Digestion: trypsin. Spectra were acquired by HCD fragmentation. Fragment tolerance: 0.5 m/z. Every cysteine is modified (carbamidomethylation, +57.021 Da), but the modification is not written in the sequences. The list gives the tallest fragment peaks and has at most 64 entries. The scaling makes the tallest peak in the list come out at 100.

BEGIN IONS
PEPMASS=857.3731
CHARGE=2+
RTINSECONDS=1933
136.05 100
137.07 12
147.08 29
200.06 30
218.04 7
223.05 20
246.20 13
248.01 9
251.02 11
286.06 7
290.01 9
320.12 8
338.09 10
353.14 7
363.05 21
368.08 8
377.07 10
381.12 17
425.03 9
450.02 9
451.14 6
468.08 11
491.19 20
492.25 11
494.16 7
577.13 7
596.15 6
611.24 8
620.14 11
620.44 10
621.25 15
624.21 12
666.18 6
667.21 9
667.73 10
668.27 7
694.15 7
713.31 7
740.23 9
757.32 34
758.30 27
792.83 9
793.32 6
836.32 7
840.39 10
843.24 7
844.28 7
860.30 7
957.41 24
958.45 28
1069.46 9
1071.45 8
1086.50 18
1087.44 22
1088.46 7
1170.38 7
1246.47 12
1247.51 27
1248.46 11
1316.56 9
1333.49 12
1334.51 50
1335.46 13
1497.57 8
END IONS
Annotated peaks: 147.08 (y1); 246.20 (y2); 491.19 (y5); 620.14 (y6); 757.32 (y7); 957.41 (y9); 1086.50 (y10); 1246.47 (y11); 624.21 (y11^2); 1333.49 (y12); 667.73 (y12^2); 792.83 (y14^2); 218.04 (b2); 381.12 (b3); 468.08 (b4); 840.39 (y8-H2O); 1069.46 (y10-NH3); 1316.56 (y12-NH3); 200.06 (b2-H2O); 363.05 (b3-H2O); 450.02 (b4-H2O); 353.14 (a3); 136.05 (Imm-Y)
Top candidate: (carb)-SSYSCEVTHEGSTVK 90%
Formula: C69H108N20O29S; Calculated mass: 1712.7312 Da; Share of listed intensity explained: 48%; Cleavages seen: 11 of 14